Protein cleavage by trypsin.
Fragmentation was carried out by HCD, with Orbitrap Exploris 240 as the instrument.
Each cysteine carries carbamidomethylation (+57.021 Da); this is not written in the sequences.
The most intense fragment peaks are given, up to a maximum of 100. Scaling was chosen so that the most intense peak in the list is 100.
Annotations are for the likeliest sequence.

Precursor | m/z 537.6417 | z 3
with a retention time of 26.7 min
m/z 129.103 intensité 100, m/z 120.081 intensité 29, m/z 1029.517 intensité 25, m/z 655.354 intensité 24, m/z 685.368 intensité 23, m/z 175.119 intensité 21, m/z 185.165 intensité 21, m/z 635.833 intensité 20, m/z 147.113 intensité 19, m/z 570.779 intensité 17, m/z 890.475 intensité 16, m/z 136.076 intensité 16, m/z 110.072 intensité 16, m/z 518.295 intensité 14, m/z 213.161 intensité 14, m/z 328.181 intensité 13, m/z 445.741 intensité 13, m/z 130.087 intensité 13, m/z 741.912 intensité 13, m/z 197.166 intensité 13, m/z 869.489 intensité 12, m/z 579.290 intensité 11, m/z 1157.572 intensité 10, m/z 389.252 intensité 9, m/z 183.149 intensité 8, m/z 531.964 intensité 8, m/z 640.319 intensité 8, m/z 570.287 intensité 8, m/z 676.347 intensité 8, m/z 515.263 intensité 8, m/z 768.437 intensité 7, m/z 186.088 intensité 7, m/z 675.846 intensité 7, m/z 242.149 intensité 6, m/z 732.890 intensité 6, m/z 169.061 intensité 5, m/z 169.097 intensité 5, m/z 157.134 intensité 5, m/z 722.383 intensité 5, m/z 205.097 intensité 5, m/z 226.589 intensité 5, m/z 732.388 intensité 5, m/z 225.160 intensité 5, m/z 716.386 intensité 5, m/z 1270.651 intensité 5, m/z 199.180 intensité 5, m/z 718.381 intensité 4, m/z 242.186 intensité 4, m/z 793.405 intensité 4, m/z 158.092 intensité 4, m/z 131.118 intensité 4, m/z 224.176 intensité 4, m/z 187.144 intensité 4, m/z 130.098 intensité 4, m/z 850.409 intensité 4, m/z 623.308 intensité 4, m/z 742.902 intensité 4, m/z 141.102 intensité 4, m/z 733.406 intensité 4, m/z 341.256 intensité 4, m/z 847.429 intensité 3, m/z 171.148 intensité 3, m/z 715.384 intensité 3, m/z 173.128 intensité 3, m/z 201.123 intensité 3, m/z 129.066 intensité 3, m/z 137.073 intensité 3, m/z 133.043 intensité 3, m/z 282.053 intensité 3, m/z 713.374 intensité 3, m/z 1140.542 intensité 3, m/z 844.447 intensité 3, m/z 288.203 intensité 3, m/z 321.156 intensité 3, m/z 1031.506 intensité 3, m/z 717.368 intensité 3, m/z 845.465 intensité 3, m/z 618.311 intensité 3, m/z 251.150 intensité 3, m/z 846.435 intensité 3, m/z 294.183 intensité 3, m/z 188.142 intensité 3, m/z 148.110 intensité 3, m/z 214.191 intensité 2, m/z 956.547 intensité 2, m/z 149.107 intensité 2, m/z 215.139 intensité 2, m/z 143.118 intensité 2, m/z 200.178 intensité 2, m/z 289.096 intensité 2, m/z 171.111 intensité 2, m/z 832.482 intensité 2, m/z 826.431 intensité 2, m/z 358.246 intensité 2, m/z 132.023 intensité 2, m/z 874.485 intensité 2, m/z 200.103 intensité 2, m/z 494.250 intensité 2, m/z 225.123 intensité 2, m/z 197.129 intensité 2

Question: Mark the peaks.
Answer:
  175.119 y1
  288.203 y2
  389.252 y3
  518.295 y4
  655.354 y5
  328.181 y5^2+
  768.437 y6
  869.489 y7
  1029.517 y8
  515.263 y8^2+
  1157.572 y9
  579.290 y9^2+
  1270.651 y10
  635.833 y10^2+
  685.368 y11^2+
  741.912 y12^2+
  242.186 b2
  341.256 b3
  158.092 y1-NH3
  1140.542 y9-NH3
  570.287 y9-H2O^2+
  570.779 y9-NH3^2+
  224.176 b2-H2O
  225.160 b2-NH3
  214.191 a2
  531.964 precursor-NH3^3+
  110.072 imm. H
  133.043 imm. C(cam)

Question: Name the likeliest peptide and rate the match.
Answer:
1. KLVLQCTLHETIR (almost certain)

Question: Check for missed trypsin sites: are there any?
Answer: 1, located after K1.

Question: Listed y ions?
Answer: y1, y2, y3, y4, y5, y6, y7, y8, y9, y10, y11 and y12.